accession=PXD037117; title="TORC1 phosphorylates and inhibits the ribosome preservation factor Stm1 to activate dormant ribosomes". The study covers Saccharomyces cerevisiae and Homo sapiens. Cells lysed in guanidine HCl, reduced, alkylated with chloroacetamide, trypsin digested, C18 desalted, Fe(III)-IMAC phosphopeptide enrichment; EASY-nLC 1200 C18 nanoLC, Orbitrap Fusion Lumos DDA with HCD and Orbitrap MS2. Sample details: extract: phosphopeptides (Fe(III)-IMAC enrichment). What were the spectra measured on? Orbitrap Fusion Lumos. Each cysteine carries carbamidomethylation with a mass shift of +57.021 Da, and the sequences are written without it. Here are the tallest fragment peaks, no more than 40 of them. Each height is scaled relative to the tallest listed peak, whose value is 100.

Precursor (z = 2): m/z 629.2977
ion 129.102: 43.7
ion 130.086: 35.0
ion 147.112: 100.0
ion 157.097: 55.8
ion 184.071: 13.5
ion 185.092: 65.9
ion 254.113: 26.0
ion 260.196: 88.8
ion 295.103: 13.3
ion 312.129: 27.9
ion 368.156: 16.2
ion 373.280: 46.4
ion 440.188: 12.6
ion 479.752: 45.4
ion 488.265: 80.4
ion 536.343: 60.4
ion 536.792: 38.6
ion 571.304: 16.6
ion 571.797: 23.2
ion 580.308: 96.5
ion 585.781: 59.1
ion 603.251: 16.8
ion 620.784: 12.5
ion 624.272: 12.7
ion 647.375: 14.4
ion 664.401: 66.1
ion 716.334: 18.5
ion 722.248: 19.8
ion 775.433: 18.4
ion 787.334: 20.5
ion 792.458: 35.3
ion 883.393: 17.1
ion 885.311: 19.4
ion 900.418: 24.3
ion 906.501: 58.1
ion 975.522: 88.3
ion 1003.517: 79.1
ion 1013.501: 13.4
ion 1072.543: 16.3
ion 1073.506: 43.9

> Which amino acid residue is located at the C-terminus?
Lysine [K].

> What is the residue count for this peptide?
10 residues.

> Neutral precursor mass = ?
M = (m/z − 1.00728) × 2 = 1256.581 Da.

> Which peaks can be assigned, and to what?
ion	m/z
y1 +K	147.112
y2 +L	260.196
y3 +L	373.280
y4 +Y	536.343
y5 +Q	664.401
y6 +Q	792.458
y7 +N	906.501
y8 +S(ph)	1073.506
y9++ +P	585.781
b2 +SP	185.092
b6	722.248
b7 +Y	885.311
y1-H2O	129.102
y1-NH3	130.086
y5-NH3	647.375
y6-NH3	775.433
y8-H3PO4	975.522
y8-H3PO4++	488.265
y9-H3PO4++	536.792
b3-H3PO4	254.113
b4-H3PO4	368.156
b6-H3PO4	624.272
b7-H3PO4	787.334
b8-H3PO4	900.418
b9-H3PO4	1013.501
a2	157.097
p-H3PO4++	580.308
p-NH3++	620.784

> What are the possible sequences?
SPS(ph)NQQYLLK
Estimated confidence: high

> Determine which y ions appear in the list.
y1, y2, y3, y4, y5, y6, y7, y8 and y9.

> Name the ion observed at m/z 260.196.
Peak at m/z 260.196, assigned y2: the last 2 residues (LK), charge 1+.

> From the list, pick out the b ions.
b2, b6 and b7.

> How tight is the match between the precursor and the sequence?
That is an error of +0.5 ppm, since the calculated m/z is 629.2974.